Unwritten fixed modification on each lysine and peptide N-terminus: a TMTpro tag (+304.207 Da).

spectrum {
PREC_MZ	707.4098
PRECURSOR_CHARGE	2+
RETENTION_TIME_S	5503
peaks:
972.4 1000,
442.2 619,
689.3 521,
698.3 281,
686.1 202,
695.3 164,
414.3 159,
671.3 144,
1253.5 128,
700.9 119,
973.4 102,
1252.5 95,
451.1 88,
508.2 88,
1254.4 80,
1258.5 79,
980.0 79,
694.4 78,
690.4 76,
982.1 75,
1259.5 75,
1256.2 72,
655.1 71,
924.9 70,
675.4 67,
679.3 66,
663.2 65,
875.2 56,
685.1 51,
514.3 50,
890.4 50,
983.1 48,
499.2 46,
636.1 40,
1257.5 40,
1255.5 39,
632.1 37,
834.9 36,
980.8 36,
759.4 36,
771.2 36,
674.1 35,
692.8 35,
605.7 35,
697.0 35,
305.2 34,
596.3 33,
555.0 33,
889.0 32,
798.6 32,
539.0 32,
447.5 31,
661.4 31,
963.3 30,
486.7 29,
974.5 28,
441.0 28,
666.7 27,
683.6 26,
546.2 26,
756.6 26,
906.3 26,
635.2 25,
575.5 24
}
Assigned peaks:
451.1 y1 +K
508.2 y2 +G
972.4 y6
486.7 y6^2+
442.2 b1 +H
596.3 b3 +PG
759.4 b4 +Y
906.3 b5 +F
963.3 b6 +G
414.3 a1
698.3 parent-H2O^2+
973.4 y6 13C
Candidates, best first:
1. HPGYFGK - 95%
PTMs: only the fixed ones; Theoretical neutral mass: 1412.8062 Da; Precursor error: -0.8 ppm; Bond coverage: 5 of 6; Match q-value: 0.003; Precursor neutral mass: 1412.805 Da; Order taken from the database: P2-G3

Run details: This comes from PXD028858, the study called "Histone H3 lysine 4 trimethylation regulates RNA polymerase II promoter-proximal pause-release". Sample from Mus musculus. Experimental condition: strain: E14 embryonic stem cells, DPY30-mAID; material: cells; extract: immunoprecipitate; mixed conditions: vehicle (DMSO) 0 h and auxin 8 h; anti-RNA polymerase II and IgG control pull-downs. Proteolysis was carried out with trypsin. The measurements used Orbitrap Fusion Lumos as the mass spectrometer and CID for fragmentation. Fragment tolerance: 0.5 m/z.